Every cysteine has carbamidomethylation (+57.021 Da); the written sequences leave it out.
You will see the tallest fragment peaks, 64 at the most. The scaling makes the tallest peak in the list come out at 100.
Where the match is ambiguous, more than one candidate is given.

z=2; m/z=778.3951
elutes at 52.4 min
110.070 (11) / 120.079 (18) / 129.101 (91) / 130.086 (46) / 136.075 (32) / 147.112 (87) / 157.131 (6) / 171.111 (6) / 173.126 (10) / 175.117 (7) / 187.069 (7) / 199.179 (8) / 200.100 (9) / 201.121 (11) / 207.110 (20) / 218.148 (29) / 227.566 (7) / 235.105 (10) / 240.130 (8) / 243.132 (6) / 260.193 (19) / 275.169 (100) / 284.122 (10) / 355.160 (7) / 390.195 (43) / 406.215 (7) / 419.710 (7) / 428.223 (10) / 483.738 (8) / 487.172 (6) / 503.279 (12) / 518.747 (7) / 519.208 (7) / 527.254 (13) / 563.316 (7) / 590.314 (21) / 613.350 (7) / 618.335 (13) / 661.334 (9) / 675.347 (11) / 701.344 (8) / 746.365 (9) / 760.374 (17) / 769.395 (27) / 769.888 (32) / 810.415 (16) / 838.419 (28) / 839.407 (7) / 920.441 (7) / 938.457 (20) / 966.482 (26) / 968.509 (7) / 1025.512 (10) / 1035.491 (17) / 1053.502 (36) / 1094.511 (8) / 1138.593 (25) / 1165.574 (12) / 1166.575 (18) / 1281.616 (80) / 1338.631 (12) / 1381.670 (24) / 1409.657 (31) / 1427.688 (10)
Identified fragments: 147.112 y1 +K; 218.148 y2 +A; 275.169 y3 +G; 390.195 y4 +D; 503.279 y5 +I; 590.314 y6 +S; 938.457 y9 +GYQ; 1165.574 y12 +AGV; 661.334 y13²⁺ +R; 235.105 b2 +SF; 618.335 b6; 675.347 b7 +G; 838.419 b8 +Y; 419.710 b8²⁺; 966.482 b9 +Q; 483.738 b9²⁺; 1053.502 b10 +S; 527.254 b10²⁺; 1166.575 b11 +I; 1281.616 b12 +D; 1338.631 b13 +G; 1409.657 b14 +A; 129.101 y1-H2O; 130.086 y1-NH3; 201.121 y2-NH3; 701.344 y7-NH3; 920.441 y9-H2O; 1035.491 b10-H2O; 518.747 b10-NH3²⁺; 207.110 a2; 810.415 a8; 1025.512 a10; 1138.593 a11; 1381.670 a14; 769.395 prec-H2O²⁺; 769.888 prec-NH3²⁺; 120.079 immonium F; 136.075 immonium Y
Likeliest peptide: SFRAGVGYQSIDGAK
Estimated confidence: 0.99
Theoretical neutral mass: 1554.7791 Da; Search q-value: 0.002; Residues the ladder does not order: S1-F2, A4-V6

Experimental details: Digestion was done with trypsin. Run on Q Exactive Plus, fragmented with HCD.